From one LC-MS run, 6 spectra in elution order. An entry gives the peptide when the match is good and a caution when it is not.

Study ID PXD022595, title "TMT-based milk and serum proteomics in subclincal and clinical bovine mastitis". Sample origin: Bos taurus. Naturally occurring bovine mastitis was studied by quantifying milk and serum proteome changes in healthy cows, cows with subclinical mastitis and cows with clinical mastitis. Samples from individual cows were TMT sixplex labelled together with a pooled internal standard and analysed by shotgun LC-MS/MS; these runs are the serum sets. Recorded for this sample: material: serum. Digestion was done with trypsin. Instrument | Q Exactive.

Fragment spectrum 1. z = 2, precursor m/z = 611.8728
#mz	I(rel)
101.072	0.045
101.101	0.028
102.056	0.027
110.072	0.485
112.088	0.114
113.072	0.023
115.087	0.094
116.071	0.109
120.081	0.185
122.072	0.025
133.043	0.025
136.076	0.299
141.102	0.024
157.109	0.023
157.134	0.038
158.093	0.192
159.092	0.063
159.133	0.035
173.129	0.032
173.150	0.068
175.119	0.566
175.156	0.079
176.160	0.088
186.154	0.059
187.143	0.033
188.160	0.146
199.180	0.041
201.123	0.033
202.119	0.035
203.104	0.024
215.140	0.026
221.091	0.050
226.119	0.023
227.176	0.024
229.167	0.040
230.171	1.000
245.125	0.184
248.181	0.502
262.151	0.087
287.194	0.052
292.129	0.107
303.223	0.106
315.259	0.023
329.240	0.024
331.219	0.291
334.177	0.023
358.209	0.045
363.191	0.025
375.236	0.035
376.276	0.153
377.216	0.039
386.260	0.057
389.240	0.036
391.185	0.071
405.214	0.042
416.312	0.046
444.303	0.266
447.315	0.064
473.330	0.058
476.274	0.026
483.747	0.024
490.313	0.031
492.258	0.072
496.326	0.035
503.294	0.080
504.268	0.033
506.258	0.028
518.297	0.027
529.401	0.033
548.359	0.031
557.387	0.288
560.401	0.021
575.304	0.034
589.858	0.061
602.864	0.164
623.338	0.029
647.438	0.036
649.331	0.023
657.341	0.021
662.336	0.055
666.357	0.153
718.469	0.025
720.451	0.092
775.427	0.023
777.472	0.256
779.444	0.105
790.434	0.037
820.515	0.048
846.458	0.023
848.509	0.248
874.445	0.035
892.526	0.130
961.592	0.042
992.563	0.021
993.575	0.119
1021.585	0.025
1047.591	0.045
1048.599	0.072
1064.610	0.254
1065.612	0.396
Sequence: (tmt)-TLIYGALSR, 75%
What each peak is: [(112.088, "imm. R-NH3"), (136.076, "imm. Y"), (157.109, "y1-H2O"), (158.093, "y1-NH3"), (175.119, "y1"), (230.171, "intact tag"), (245.125, "y2-NH3"), (262.151, "y2"), (292.129, "internal YGA"), (303.223, "a1"), (331.219, "b1"), (334.177, "internal IYG"), (358.209, "y3-NH3"), (375.236, "y3"), (405.214, "internal IYGA"), (416.312, "a2"), (444.303, "b2"), (503.294, "y5"), (557.387, "b3"), (602.864, "precursor-H2O++"), (649.331, "y6-NH3"), (666.357, "y6"), (720.451, "b4"), (777.472, "b5"), (779.444, "y7"), (820.515, "a6"), (848.509, "b6"), (892.526, "y8"), (961.592, "b7")]

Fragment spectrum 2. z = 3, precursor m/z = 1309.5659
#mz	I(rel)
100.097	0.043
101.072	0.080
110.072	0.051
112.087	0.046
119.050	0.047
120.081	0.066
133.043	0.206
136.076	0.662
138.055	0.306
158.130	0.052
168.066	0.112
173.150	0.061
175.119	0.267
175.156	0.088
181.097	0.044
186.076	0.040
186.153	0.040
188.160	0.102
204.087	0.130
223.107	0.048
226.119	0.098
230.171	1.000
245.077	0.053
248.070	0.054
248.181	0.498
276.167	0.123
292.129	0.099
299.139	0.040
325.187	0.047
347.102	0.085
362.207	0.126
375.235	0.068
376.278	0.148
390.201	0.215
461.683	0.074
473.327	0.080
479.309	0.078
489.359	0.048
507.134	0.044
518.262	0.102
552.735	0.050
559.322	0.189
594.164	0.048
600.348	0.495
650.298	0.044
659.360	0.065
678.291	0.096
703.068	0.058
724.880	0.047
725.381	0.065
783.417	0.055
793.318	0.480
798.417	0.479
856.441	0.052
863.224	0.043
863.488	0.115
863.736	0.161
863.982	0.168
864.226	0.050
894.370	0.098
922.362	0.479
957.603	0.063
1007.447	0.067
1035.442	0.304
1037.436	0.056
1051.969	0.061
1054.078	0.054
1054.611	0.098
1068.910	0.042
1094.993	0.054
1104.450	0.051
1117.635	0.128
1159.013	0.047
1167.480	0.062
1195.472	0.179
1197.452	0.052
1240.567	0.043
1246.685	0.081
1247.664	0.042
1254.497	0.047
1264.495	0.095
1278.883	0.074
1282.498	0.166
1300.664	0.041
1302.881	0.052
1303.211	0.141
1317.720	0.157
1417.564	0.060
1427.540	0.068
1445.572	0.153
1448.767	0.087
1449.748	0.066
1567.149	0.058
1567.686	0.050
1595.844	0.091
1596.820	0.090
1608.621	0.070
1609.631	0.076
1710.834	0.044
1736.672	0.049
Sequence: (tmt)-C(cam)QC(cam)DELC(cam)SYYQSC(cam)C(cam)ADFMAEC(cam)K(tmt)PQVTR with an M+2 precursor, 99%
Elemental formula: C155[13C]8H252N42[15N]2O54S7; Theoretical neutral mass: 3923.6580 Da; Residues the ladder does not order: S12-A15, P23-Q24
What each peak is: [(101.072, "imm. Q"), (112.087, "imm. R-NH3"), (120.081, "imm. F"), (133.043, "imm. C(cam)"), (136.076, "imm. Y"), (175.119, "y1"), (226.119, "internal PQ"), (230.171, "intact tag"), (245.077, "internal DE"), (248.070, "internal C(cam)S"), (276.167, "y2"), (292.129, "internal YQ"), (325.187, "internal PQV"), (347.102, "internal C(cam)AD"), (362.207, "a1"), (375.235, "y3"), (390.201, "b1"), (479.309, "y6++"), (507.134, "internal C(cam)C(cam)AD"), (518.262, "b2"), (559.322, "y7++"), (600.348, "y5"), (650.298, "a3"), (659.360, "y9++"), (678.291, "b3"), (724.880, "y10++"), (725.381, "y10++ 13C"), (793.318, "b4"), (798.417, "y11++"), (894.370, "a5"), (922.362, "b5"), (957.603, "y6"), (1007.447, "a6"), (1035.442, "b6"), (1094.993, "y16++"), (1117.635, "y7"), (1159.013, "y17++"), (1167.480, "a7"), (1195.472, "b7"), (1240.567, "y18++"), (1246.685, "y8"), (1264.495, "b8-H2O"), (1282.498, "b8"), (1302.881, "precursor-H2O+++"), (1303.211, "precursor-NH3+++"), (1317.720, "y9"), (1427.540, "b9-H2O"), (1445.572, "b9"), (1448.767, "y10"), (1595.844, "y11"), (1608.621, "b10"), (1609.631, "b10 13C"), (1710.834, "y12"), (1736.672, "b11")]

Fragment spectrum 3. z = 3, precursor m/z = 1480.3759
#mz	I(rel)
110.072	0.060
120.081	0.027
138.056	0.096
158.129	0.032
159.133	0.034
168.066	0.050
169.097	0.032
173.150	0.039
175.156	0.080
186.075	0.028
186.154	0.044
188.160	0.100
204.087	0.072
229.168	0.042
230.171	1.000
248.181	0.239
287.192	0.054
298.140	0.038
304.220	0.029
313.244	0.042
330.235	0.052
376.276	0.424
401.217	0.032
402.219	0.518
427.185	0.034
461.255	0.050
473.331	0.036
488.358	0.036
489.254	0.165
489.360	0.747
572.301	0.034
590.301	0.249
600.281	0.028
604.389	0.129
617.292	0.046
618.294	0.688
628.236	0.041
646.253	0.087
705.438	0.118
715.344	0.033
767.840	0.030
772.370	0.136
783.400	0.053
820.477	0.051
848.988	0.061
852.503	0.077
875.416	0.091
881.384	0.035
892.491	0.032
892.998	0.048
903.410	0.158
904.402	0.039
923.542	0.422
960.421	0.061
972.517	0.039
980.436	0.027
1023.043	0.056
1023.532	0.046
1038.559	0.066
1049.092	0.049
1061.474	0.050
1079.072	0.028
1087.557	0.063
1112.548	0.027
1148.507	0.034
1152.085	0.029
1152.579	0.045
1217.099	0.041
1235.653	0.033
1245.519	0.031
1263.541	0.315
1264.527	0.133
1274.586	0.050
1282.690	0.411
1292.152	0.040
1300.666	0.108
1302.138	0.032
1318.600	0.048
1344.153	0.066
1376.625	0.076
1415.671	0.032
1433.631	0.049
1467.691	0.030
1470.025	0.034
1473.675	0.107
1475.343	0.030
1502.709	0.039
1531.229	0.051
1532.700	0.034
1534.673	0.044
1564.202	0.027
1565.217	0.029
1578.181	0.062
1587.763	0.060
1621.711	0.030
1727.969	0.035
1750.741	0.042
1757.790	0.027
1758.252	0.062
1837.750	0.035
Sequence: (tmt)-GDSEPGMGTSDLGTSESPAEEETC(cam)SGK(tmt)PFDAFTDLK(tmt) with an M+2 precursor, 99%
Elemental formula: C179[13C]12H297N42[15N]3O71S2; Theoretical neutral mass: 4436.0768 Da; Residues the ladder does not order: P18-E20, P28-F29
What each peak is: [(120.081, "imm. F"), (169.097, "internal PA"), (230.171, "intact tag"), (287.192, "b1"), (298.140, "internal PAE"), (376.276, "y1"), (402.219, "b2"), (427.185, "internal PAEE"), (461.255, "a3"), (489.254, "b3"), (489.360, "y2"), (590.301, "a4"), (600.281, "b4-H2O"), (604.389, "y3"), (618.294, "b4"), (705.438, "y4"), (715.344, "b5"), (772.370, "b6"), (820.477, "y10++"), (848.988, "y11++"), (852.503, "y5"), (875.416, "a7"), (892.491, "y12++"), (892.998, "y12++ 13C"), (903.410, "b7"), (923.542, "y6"), (960.421, "b8"), (972.517, "y13++"), (1023.043, "y14++"), (1038.559, "y7"), (1061.474, "b9"), (1079.072, "y15-NH3++"), (1087.557, "y15++"), (1148.507, "b10"), (1152.085, "y16++"), (1152.579, "y16++ 13C"), (1245.519, "b11-H2O"), (1263.541, "b11"), (1282.690, "y9"), (1292.152, "y19-NH3++"), (1300.666, "y19++"), (1344.153, "y20++"), (1376.625, "b12"), (1433.631, "b13"), (1473.675, "precursor-H2O+++"), (1502.709, "y23++"), (1531.229, "y24++"), (1534.673, "b14"), (1578.181, "b27++"), (1587.763, "y25++"), (1621.711, "b15"), (1750.741, "b16"), (1757.790, "b30++")]

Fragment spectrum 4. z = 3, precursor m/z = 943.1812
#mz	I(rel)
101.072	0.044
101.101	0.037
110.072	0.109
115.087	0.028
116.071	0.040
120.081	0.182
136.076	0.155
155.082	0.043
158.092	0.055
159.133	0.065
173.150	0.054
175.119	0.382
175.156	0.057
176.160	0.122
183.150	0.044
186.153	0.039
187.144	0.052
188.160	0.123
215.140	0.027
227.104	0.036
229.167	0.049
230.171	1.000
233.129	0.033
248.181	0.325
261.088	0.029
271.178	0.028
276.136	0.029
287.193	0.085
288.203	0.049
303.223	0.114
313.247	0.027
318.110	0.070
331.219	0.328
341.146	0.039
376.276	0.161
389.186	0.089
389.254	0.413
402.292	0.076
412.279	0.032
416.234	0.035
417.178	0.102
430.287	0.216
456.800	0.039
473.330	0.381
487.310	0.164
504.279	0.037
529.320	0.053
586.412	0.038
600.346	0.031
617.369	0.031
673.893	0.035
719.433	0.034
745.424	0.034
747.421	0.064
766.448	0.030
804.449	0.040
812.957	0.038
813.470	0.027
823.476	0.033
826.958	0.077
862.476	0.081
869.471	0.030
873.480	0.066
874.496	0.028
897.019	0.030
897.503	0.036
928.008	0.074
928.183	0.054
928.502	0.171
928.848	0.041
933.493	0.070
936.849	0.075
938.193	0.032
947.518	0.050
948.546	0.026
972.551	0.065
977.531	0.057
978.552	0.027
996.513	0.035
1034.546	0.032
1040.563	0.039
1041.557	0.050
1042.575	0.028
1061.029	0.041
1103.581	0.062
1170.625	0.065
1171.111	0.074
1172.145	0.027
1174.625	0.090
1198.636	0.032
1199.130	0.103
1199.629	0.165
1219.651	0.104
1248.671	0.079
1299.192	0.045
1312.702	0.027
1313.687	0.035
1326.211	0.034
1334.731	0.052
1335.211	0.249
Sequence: (tmt)-TVGPYGETFNK(tmt)AMVQQLDTLR with an M+1 precursor, 99%
Elemental formula: C120[13C]8H206N30[15N]2O37S; Theoretical neutral mass: 2825.5151 Da; Residues the ladder does not order: P4-Y5
What each peak is: [(101.072, "imm. Q"), (120.081, "imm. F"), (136.076, "imm. Y"), (155.082, "internal GP"), (158.092, "y1-NH3"), (175.119, "y1"), (187.144, "internal TL-CO"), (215.140, "internal TL"), (230.171, "intact tag"), (271.178, "y2-NH3"), (288.203, "y2"), (303.223, "a1"), (331.219, "b1"), (389.254, "y3"), (402.292, "a2"), (412.279, "b2-H2O"), (430.287, "b2"), (487.310, "b3"), (504.279, "y4"), (600.346, "y5-NH3"), (617.369, "y5"), (719.433, "a5"), (745.424, "y6"), (747.421, "b5"), (766.448, "y11++"), (804.449, "b6"), (823.476, "y12++"), (826.958, "b11++"), (862.476, "b12++"), (873.480, "y7"), (928.008, "b13++"), (928.502, "b13++ 13C"), (933.493, "b7"), (936.849, "precursor-H2O+++"), (947.518, "y14++"), (972.551, "y8"), (977.531, "b14++"), (1034.546, "b8"), (1040.563, "y16++"), (1041.557, "b15++"), (1103.581, "y9"), (1170.625, "y18++"), (1174.625, "y10"), (1199.130, "y19++"), (1199.629, "y19++ 13C"), (1219.651, "b18++"), (1248.671, "y20++")]

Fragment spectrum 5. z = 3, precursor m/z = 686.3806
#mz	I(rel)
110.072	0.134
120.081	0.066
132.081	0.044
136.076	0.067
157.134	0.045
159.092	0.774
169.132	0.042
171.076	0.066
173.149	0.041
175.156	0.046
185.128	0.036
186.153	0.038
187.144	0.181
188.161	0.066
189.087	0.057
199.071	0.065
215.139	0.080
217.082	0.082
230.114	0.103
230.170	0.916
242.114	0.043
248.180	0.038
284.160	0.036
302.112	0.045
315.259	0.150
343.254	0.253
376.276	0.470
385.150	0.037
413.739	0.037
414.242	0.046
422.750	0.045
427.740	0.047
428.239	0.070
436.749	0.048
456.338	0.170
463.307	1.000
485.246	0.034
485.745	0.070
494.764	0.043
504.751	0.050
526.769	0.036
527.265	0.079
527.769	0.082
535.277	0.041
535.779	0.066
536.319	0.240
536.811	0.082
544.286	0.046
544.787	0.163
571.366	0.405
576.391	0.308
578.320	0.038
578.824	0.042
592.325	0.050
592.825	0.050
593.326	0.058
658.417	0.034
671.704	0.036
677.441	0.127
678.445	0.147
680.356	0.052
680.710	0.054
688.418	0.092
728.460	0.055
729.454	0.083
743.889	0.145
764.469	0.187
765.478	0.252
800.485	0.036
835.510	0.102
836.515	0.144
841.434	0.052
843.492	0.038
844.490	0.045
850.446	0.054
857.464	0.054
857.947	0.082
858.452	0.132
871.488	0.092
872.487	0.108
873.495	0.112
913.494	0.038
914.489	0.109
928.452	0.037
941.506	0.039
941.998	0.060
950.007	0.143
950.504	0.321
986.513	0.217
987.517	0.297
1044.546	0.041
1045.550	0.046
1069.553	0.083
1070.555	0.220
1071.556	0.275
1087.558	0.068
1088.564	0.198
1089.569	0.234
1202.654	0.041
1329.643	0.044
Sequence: unassigned

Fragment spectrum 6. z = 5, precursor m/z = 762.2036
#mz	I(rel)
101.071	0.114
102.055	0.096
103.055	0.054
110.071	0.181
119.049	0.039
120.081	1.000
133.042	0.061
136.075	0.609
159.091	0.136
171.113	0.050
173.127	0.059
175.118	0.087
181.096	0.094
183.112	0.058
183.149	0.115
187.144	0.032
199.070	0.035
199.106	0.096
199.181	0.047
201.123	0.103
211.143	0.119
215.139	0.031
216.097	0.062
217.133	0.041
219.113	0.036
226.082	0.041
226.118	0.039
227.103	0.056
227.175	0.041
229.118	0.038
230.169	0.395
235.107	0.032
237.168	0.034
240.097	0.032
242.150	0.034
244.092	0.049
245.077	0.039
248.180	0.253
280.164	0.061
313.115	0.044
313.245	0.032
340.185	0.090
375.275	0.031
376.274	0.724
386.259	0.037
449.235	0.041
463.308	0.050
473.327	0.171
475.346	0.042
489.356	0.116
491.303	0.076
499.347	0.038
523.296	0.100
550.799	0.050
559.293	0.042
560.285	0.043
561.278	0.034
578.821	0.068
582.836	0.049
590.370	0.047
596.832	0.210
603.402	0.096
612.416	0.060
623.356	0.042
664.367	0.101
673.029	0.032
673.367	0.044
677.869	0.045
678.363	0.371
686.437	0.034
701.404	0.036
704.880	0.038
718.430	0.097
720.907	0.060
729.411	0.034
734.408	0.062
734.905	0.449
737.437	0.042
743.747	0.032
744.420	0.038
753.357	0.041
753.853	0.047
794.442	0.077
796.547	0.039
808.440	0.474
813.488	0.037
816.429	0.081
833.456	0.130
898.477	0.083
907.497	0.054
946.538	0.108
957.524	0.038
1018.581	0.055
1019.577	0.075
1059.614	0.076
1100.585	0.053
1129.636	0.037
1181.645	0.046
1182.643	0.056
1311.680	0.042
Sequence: (tmt)-DVDK(tmt)EFYLFPTVFDEN(deam)ESLLLDDNIK(tmt), 80%; alternatively (tmt)-DVDK(tmt)EFYLFPTVFDENESLLLDDNIK(tmt) with an M+1 precursor, 10%
A deamidated peptide is hard to tell from a heavier isotope of the unmodified one.
What each peak is, assuming the first: [(102.055, "imm. E"), (120.081, "imm. F"), (136.075, "imm. Y"), (171.113, "internal PT-CO"), (173.127, "internal TV-CO"), (181.096, "internal PT-H2O"), (183.112, "internal TV-H2O"), (199.106, "internal PT"), (199.181, "internal LL-CO"), (201.123, "internal TV"), (227.175, "internal LL"), (229.118, "internal LD"), (230.169, "intact tag"), (245.077, "internal DE"), (376.274, "y1"), (489.356, "y2"), (523.296, "b5++"), (559.293, "b3"), (596.832, "b6++"), (603.402, "y3"), (678.363, "b7++"), (701.404, "y4-NH3"), (718.430, "y4"), (734.905, "b8++"), (808.440, "b9++"), (816.429, "y5-NH3"), (833.456, "y5"), (898.477, "b11-H2O++"), (907.497, "b11++"), (946.538, "y6"), (1059.614, "y7")]